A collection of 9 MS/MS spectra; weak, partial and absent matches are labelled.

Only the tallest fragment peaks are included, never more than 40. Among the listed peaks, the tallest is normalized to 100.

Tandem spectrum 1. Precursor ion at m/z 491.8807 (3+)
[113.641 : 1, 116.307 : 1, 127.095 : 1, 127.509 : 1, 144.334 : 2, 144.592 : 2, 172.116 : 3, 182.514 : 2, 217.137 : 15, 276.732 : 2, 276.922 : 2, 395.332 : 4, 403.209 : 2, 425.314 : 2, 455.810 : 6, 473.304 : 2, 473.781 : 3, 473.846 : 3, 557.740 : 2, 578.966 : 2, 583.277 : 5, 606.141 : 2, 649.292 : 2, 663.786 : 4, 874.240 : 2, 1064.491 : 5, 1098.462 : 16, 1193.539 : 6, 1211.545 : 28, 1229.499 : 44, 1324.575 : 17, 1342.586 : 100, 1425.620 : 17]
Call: no peptide assigned

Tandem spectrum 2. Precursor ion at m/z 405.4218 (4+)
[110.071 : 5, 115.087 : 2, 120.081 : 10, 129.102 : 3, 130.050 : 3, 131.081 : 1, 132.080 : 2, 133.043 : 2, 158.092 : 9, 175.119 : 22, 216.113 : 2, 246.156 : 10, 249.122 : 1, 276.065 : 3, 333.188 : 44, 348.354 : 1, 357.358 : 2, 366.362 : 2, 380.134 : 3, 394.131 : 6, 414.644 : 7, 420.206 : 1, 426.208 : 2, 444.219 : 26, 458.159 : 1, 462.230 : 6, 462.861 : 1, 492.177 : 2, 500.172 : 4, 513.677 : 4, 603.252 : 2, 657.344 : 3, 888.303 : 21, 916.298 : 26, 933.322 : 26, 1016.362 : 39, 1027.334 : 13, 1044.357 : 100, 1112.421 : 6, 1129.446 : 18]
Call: SEQEFQEQLESAR + a calcium ion in place of two protons (+37.947 Da) (site open) (prob. 0.90)
Identified fragments: immonium F at 120.081; y1-NH3+ at 158.092; y1+ at 175.119; y2+ at 246.156; y3+ at 333.188; y4-H2O+ at 444.219; y4+ at 462.230; a7+ at 888.303; b7+ at 916.298; a8+ at 1016.362; b8-NH3+ at 1027.334; b8+ at 1044.357

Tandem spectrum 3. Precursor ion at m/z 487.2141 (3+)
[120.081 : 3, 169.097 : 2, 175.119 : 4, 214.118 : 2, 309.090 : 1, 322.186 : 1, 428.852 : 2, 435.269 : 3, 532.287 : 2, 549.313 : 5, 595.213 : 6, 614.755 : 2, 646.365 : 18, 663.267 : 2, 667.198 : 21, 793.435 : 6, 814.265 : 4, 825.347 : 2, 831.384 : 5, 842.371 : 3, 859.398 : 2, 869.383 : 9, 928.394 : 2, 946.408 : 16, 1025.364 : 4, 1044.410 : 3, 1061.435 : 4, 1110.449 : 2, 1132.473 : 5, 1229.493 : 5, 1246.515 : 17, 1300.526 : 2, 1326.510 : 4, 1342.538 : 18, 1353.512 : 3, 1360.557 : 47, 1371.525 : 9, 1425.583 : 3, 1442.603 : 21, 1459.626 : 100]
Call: VNNADDFPNLFR with a calcium ion in place of two protons (+37.947 Da) (unlocalised) (prob. 0.90)
Identified fragments: immonium F at 120.081; y1+ at 175.119; b2+ at 214.118; y2+ at 322.186; y3+ at 435.269; y4-NH3+ at 532.287; y4+ at 549.313; y10-H2O++ at 614.755; y5+ at 646.365; b6+ at 667.198; y6+ at 793.435; b7+ at 814.265; b9+ at 1025.364; y8-NH3+ at 1044.410; y8+ at 1061.435; y9+ at 1132.473; y10-NH3+ at 1229.493; y10+ at 1246.515; y11-H2O+ at 1342.538; y11+ at 1360.557; precursor+ at 1459.626

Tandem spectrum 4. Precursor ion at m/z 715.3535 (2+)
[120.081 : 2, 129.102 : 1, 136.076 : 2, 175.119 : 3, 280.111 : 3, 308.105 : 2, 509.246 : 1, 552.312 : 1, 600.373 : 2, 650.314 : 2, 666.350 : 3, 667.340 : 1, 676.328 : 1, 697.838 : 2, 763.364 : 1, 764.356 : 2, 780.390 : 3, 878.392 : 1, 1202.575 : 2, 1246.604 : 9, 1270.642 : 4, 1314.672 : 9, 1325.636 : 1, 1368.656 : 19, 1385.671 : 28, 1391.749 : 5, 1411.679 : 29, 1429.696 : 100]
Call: not identified

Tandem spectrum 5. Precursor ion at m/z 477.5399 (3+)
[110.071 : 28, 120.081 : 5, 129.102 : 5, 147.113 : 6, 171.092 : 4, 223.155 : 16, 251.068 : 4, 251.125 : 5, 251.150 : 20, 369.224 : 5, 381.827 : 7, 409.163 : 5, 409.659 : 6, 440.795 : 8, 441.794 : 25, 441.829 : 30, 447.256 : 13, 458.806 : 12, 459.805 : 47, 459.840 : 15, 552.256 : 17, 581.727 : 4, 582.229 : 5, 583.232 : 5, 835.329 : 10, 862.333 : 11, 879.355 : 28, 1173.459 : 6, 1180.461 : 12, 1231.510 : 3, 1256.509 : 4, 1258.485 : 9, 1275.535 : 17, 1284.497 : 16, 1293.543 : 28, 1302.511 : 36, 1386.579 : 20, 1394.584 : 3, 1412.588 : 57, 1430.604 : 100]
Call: HLWDYTFGPEK, carrying a calcium ion in place of two protons (+37.947 Da) at an undetermined site (prob. 0.30)
Identified fragments: immonium H at 110.071; immonium F at 120.081; y1-H2O+ at 129.102; y1+ at 147.113; a2+ at 223.155; b2+ at 251.150; b4+ at 552.256; y9-H2O++ at 581.727; y9-H2O++ isotope at 582.229; y7-NH3+ at 862.333; y7+ at 879.355; y9+ at 1180.461; a10+ at 1256.509; y10-H2O+ at 1275.535; b10+ at 1284.497; y10+ at 1293.543; precursor+ at 1430.604

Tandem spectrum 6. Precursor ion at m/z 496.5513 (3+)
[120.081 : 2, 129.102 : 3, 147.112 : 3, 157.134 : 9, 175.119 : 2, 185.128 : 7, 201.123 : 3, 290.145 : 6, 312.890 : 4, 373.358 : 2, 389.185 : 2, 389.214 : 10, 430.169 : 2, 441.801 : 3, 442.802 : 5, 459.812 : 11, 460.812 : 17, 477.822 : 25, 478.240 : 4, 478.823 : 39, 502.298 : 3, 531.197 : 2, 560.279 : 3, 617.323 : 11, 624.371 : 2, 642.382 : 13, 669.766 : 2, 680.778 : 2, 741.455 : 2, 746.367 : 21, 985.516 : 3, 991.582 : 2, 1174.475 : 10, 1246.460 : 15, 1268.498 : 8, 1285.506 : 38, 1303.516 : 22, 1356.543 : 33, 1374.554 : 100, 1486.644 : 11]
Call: LAEISDVWEEMK with a calcium ion in place of two protons (+37.947 Da) (unlocalised) (prob. 0.90)
Identified fragments: y1-H2O+ at 129.102; y1+ at 147.112; a2+ at 157.134; b2+ at 185.128; int. IS at 201.123; y3-H2O+ at 389.185; y6++ at 430.169; y8++ at 531.197; y9+ at 1174.475; y10-H2O+ at 1285.506; y10+ at 1303.516; y11-H2O+ at 1356.543; y11+ at 1374.554

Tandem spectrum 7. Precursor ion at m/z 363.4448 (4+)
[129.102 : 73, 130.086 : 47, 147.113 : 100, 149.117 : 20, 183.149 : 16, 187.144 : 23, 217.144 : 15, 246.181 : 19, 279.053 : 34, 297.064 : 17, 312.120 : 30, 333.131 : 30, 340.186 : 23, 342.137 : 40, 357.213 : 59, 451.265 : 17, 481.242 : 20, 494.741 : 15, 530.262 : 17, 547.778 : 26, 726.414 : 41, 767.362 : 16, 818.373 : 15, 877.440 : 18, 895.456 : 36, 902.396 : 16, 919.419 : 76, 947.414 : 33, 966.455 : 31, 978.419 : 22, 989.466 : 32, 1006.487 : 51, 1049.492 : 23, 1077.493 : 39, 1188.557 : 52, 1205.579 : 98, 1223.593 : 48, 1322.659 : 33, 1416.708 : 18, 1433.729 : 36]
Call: KVEAQLQELQVK and a calcium ion in place of two protons (+37.947 Da), position not fixed by the fragments (prob. 0.90)
Identified fragments: y1-H2O+ at 129.102; y1-NH3+ at 130.086; y1+ at 147.113; y2+ at 246.181; b3-NH3+ at 340.186; b3+ at 357.213; b9-H2O++ at 530.262; y9++ at 547.778; y7-H2O+ at 877.440; y7+ at 895.456; b8-NH3+ at 947.414; y8-NH3+ at 1006.487; b10-NH3+ at 1188.557; b10+ at 1205.579; y10+ at 1223.593; y11+ at 1322.659

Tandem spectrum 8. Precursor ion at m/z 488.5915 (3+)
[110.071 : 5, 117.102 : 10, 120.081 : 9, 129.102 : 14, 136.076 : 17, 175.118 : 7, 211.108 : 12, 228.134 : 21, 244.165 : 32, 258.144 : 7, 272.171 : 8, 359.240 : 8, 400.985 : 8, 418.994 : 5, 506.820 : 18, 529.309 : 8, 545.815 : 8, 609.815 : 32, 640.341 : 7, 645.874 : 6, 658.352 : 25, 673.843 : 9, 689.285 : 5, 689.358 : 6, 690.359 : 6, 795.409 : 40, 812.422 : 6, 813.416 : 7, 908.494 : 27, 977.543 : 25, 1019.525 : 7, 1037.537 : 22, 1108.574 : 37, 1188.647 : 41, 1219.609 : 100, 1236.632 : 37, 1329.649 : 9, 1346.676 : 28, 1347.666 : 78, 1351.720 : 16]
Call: VQQAELHT[Formyl]GSLPR (prob. 0.85)
Identified fragments: immonium H at 110.071; y1+ at 175.118; b2-NH3+ at 211.108; b2+ at 228.134; int. GSL at 258.144; y2+ at 272.171; y5+ at 529.309; y11-H2O++ at 609.815; y6-H2O+ at 640.341; y6+ at 658.352; y12-H2O++ at 673.843; y7+ at 795.409; y8+ at 908.494; y9-H2O+ at 1019.525; y9+ at 1037.537; y10+ at 1108.574; y11-NH3+ at 1219.609; y11+ at 1236.632; y12-H2O+ at 1346.676; y12-NH3+ at 1347.666

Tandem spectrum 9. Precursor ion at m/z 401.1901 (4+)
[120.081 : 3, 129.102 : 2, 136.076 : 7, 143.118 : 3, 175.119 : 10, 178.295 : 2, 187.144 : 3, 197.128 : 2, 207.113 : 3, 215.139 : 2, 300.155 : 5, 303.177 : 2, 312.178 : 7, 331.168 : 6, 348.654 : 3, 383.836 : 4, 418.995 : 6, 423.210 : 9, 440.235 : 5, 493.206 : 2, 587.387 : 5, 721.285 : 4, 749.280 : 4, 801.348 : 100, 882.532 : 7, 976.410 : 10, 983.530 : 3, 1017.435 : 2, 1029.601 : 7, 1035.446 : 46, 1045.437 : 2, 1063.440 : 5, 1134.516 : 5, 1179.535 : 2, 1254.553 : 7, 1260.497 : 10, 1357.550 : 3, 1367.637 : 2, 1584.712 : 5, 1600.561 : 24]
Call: AYIAYELNSVQHR + a calcium ion in place of two protons (+37.947 Da) (site open) (prob. 0.90)
Identified fragments: immonium Y at 136.076; y1+ at 175.119; a2+ at 207.113; y2+ at 312.178; y3-NH3+ at 423.210; y3+ at 440.235; a6+ at 721.285; b6+ at 749.280; b8+ at 976.410; a9+ at 1035.446; b9-H2O+ at 1045.437; b9+ at 1063.440; y10+ at 1254.553; y11+ at 1367.637

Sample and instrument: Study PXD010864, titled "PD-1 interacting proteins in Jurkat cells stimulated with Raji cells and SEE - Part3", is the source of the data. The sample under study is from Homo sapiens. Digestion was done with trypsin. Spectra were acquired on Orbitrap Fusion Lumos. Processing: isotope clusters collapsed and converted to charge 1; other peaks left as measured.